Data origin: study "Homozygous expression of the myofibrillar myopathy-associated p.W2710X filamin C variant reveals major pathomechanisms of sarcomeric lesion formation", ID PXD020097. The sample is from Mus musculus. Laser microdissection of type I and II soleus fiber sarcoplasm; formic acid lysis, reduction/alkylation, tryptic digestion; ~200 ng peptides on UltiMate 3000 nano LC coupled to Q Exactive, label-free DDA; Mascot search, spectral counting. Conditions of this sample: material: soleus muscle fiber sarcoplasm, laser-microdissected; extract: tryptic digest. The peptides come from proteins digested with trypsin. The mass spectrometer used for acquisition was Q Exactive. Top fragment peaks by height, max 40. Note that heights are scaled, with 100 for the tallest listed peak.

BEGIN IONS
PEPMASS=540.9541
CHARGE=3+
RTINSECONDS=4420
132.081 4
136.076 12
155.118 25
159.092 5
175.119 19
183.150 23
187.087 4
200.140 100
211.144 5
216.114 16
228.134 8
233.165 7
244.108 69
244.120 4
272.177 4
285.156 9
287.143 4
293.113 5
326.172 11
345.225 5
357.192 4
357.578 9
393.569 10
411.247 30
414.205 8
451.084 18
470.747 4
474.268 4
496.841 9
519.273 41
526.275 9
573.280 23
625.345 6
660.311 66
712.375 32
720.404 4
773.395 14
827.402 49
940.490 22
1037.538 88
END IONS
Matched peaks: y1 +R = 175.119; y3 +HV = 411.247; y4 +D = 526.275; y5 +V = 625.345; y6 +S = 712.375; y7 +D = 827.402; y7++ = 414.205; y8 +L = 940.490; y8++ = 470.747; y9 +P = 1037.538; y9++ = 519.273; b2 +[Carbamidomethyl]-GI = 228.134; b3 +G = 285.156; a2 = 200.140; internal IP-CO = 183.150; internal IP = 211.144; internal GW-CO = 216.114; internal GW = 244.108; internal PLD = 326.172; internal IGW = 357.192; imm W = 159.092
Candidate sequences:
  [Carbamidomethyl]-GIGWIPLDSVDHVR	0.70
Precursor neutral mass: 1619.840 Da